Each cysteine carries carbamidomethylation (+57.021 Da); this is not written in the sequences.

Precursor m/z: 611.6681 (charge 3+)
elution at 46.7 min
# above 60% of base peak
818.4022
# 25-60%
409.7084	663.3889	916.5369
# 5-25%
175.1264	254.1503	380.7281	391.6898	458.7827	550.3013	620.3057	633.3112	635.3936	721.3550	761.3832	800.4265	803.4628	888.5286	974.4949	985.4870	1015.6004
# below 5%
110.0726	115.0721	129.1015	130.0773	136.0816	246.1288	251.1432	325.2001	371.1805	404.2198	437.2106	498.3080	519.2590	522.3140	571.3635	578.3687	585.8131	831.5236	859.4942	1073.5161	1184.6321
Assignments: y1 = 175.13, y3 = 404.22, y4 = 519.26, y5 = 620.31, y6 = 721.36, y7 = 818.40, y7++ = 409.71, y9 = 974.49, y11++ = 585.81, b2 = 251.14, b4 = 437.21, b5 = 550.30, b6 = 663.39, b7++ = 380.73, b8 = 859.49, b9 = 916.54, b9++ = 458.78, b10 = 1015.60, a5 = 522.31, a6 = 635.39, a8 = 831.52, a9 = 888.53, PVG internal = 254.15, H immonium = 110.07
Putative peptide: HLEGLLPVGVPTTDTQR, probability 0.99
Mods: none
Chemical formula: C80H133N23O26
Theoretical neutral mass: 1831.9792 Da
Matched intensity: 82%
Cleavages seen: 13 of 16
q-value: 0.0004

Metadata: Proteins were proteolysed with trypsin.